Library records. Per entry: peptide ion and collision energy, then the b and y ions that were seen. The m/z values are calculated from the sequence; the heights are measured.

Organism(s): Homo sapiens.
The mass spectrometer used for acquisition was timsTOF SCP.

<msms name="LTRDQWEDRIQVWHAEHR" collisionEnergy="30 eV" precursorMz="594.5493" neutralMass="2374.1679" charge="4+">
<ms2>
<peak mz="312.178" intensity="27" label="y2"/>
<peak mz="325.162" intensity="28" label="y5²⁺"/>
<peak mz="371.240" intensity="17" label="b3"/>
<peak mz="441.220" intensity="38" label="y3"/>
<peak mz="486.267" intensity="23" label="b4"/>
<peak mz="512.258" intensity="100" label="y4"/>
<peak mz="588.307" intensity="27" label="y9²⁺"/>
<peak mz="600.791" intensity="50" label="b9²⁺"/>
<peak mz="614.326" intensity="20" label="b5"/>
<peak mz="649.316" intensity="47" label="y5"/>
<peak mz="666.358" intensity="8" label="y10²⁺"/>
<peak mz="721.363" intensity="28" label="b11²⁺"/>
<peak mz="723.871" intensity="20" label="y11²⁺"/>
<peak mz="770.897" intensity="39" label="b12²⁺"/>
<peak mz="788.392" intensity="24" label="y12²⁺"/>
<peak mz="800.405" intensity="57" label="b6"/>
<peak mz="835.396" intensity="14" label="y6"/>
<peak mz="863.937" intensity="29" label="b13²⁺"/>
<peak mz="881.432" intensity="23" label="y13²⁺"/>
<peak mz="929.448" intensity="23" label="b7"/>
<peak mz="932.466" intensity="23" label="b14²⁺"/>
<peak mz="934.464" intensity="16" label="y7"/>
<peak mz="967.985" intensity="8" label="b15²⁺"/>
<peak mz="1032.506" intensity="31" label="b16²⁺"/>
<peak mz="1044.474" intensity="7" label="b8"/>
</ms2>
</msms>

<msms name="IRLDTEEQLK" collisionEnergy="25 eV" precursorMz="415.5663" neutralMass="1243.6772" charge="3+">
<ms2>
<peak mz="388.255" intensity="36" label="y3"/>
<peak mz="498.303" intensity="100" label="b4"/>
<peak mz="517.298" intensity="32" label="y4"/>
<peak mz="566.304" intensity="45" label="y9²⁺"/>
<peak mz="599.351" intensity="64" label="b5"/>
<peak mz="646.341" intensity="47" label="y5"/>
<peak mz="728.394" intensity="25" label="b6"/>
<peak mz="747.388" intensity="23" label="y6"/>
<peak mz="857.436" intensity="39" label="b7"/>
</ms2>
</msms>

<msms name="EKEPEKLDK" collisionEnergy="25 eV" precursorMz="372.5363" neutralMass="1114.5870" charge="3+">
<ms2>
<peak mz="258.145" intensity="57" label="b2"/>
<peak mz="262.140" intensity="33" label="y2"/>
<peak mz="365.211" intensity="67" label="y6²⁺"/>
<peak mz="375.224" intensity="100" label="y3"/>
<peak mz="387.187" intensity="49" label="b3"/>
<peak mz="484.240" intensity="87" label="b4"/>
<peak mz="493.779" intensity="47" label="y8²⁺"/>
<peak mz="503.319" intensity="70" label="y4"/>
<peak mz="632.361" intensity="55" label="y5"/>
<peak mz="729.414" intensity="82" label="y6"/>
<peak mz="741.378" intensity="29" label="b6"/>
</ms2>
</msms>

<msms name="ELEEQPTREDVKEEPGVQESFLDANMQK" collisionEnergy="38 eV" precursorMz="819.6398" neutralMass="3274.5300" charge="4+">
<ms2>
<peak mz="492.243" intensity="73" label="b8²⁺"/>
<peak mz="591.292" intensity="100" label="y5"/>
<peak mz="629.278" intensity="53" label="b5"/>
<peak mz="706.319" intensity="57" label="y6"/>
<peak mz="819.403" intensity="72" label="y7"/>
<peak mz="827.378" intensity="80" label="b7"/>
<peak mz="933.939" intensity="65" label="b16²⁺"/>
<peak mz="983.474" intensity="68" label="b17²⁺"/>
<peak mz="1053.503" intensity="48" label="y9"/>
<peak mz="1147.036" intensity="98" label="y20²⁺"/>
<peak mz="1182.546" intensity="8" label="y10"/>
</ms2>
</msms>

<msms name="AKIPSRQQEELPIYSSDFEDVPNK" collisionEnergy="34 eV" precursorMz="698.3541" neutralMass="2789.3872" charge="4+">
<ms2>
<peak mz="358.208" intensity="45" label="y3"/>
<peak mz="584.309" intensity="100" label="b10²⁺"/>
<peak mz="640.852" intensity="79" label="b11²⁺"/>
<peak mz="701.346" intensity="51" label="y6"/>
<peak mz="745.920" intensity="95" label="b13²⁺"/>
<peak mz="848.415" intensity="48" label="y7"/>
<peak mz="941.441" intensity="51" label="y16²⁺"/>
<peak mz="963.442" intensity="44" label="y8"/>
<peak mz="971.997" intensity="39" label="b17²⁺"/>
</ms2>
</msms>

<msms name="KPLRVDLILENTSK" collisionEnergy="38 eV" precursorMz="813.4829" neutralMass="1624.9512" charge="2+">
<ms2>
<peak mz="449.235" intensity="80" label="y4"/>
<peak mz="709.436" intensity="100" label="b6"/>
<peak mz="917.530" intensity="64" label="y8"/>
<peak mz="935.604" intensity="85" label="b8"/>
<peak mz="1032.557" intensity="74" label="y9"/>
</ms2>
</msms>

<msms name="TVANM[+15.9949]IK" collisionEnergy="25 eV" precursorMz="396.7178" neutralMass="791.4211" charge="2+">
<ms2>
<peak mz="260.197" intensity="11" label="y2"/>
<peak mz="407.232" intensity="15" label="y3"/>
<peak mz="521.275" intensity="18" label="y4"/>
<peak mz="533.239" intensity="9" label="b5"/>
<peak mz="592.312" intensity="100" label="y5"/>
<peak mz="691.381" intensity="20" label="y6"/>
</ms2>
</msms>

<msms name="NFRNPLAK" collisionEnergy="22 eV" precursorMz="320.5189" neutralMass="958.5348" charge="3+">
<ms2>
<peak mz="315.161" intensity="89" label="b5²⁺"/>
<peak mz="418.220" intensity="90" label="b3"/>
<peak mz="428.287" intensity="100" label="y4"/>
<peak mz="532.263" intensity="30" label="b4"/>
<peak mz="629.315" intensity="40" label="b5"/>
</ms2>
</msms>

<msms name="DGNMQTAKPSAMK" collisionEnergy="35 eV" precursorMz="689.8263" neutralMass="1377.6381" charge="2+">
<ms2>
<peak mz="287.099" intensity="75" label="b3"/>
<peak mz="436.222" intensity="61" label="y4"/>
<peak mz="533.275" intensity="70" label="y5"/>
<peak mz="546.198" intensity="44" label="b5"/>
<peak mz="661.370" intensity="100" label="y6"/>
<peak mz="732.407" intensity="53" label="y7"/>
<peak mz="833.455" intensity="60" label="y8"/>
</ms2>
</msms>

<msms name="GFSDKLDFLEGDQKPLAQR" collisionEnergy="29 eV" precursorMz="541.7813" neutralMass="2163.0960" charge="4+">
<ms2>
<peak mz="292.679" intensity="14" label="y5²⁺"/>
<peak mz="356.727" intensity="8" label="y6²⁺"/>
<peak mz="374.215" intensity="12" label="y3"/>
<peak mz="407.156" intensity="14" label="b4"/>
<peak mz="420.756" intensity="14" label="y7²⁺"/>
<peak mz="478.270" intensity="11" label="y8²⁺"/>
<peak mz="487.299" intensity="10" label="y4"/>
<peak mz="506.780" intensity="12" label="y9²⁺"/>
<peak mz="535.251" intensity="3" label="b5"/>
<peak mz="571.302" intensity="54" label="y10²⁺"/>
<peak mz="584.352" intensity="100" label="y5"/>
<peak mz="627.844" intensity="20" label="y11²⁺"/>
<peak mz="648.335" intensity="7" label="b6"/>
<peak mz="701.378" intensity="15" label="y12²⁺"/>
<peak mz="712.446" intensity="22" label="y6"/>
<peak mz="758.891" intensity="10" label="y13²⁺"/>
<peak mz="763.362" intensity="11" label="b7"/>
<peak mz="815.433" intensity="6" label="y14²⁺"/>
<peak mz="840.505" intensity="15" label="y7"/>
<peak mz="910.430" intensity="9" label="b8"/>
<peak mz="931.470" intensity="6" label="b17²⁺"/>
<peak mz="955.532" intensity="1" label="y8"/>
<peak mz="995.499" intensity="6" label="b18²⁺"/>
<peak mz="1012.553" intensity="6" label="y9"/>
<peak mz="1023.515" intensity="3" label="b9"/>
<peak mz="1141.596" intensity="5" label="y10"/>
</ms2>
</msms>

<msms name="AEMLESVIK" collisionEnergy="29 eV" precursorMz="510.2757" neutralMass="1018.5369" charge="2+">
<ms2>
<peak mz="446.297" intensity="62" label="y4"/>
<peak mz="574.254" intensity="100" label="b5"/>
<peak mz="575.340" intensity="64" label="y5"/>
<peak mz="688.424" intensity="89" label="y6"/>
<peak mz="819.464" intensity="62" label="y7"/>
</ms2>
</msms>

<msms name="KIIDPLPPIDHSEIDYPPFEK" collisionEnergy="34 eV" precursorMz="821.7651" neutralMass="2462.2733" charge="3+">
<ms2>
<peak mz="423.224" intensity="14" label="y3"/>
<peak mz="470.297" intensity="64" label="b4"/>
<peak mz="520.277" intensity="50" label="y4"/>
<peak mz="617.329" intensity="27" label="y5"/>
<peak mz="620.358" intensity="55" label="b11²⁺"/>
<peak mz="663.874" intensity="79" label="b12²⁺"/>
<peak mz="680.434" intensity="47" label="b6"/>
<peak mz="681.322" intensity="48" label="y11²⁺"/>
<peak mz="738.836" intensity="74" label="y12²⁺"/>
<peak mz="780.393" intensity="57" label="y6"/>
<peak mz="843.904" intensity="58" label="y14²⁺"/>
<peak mz="892.430" intensity="100" label="y15²⁺"/>
<peak mz="923.983" intensity="59" label="b16²⁺"/>
<peak mz="948.973" intensity="64" label="y16²⁺"/>
<peak mz="972.509" intensity="58" label="b17²⁺"/>
<peak mz="997.499" intensity="91" label="y17²⁺"/>
<peak mz="1055.012" intensity="56" label="y18²⁺"/>
<peak mz="1094.570" intensity="64" label="b19²⁺"/>
<peak mz="1111.554" intensity="47" label="y19²⁺"/>
</ms2>
</msms>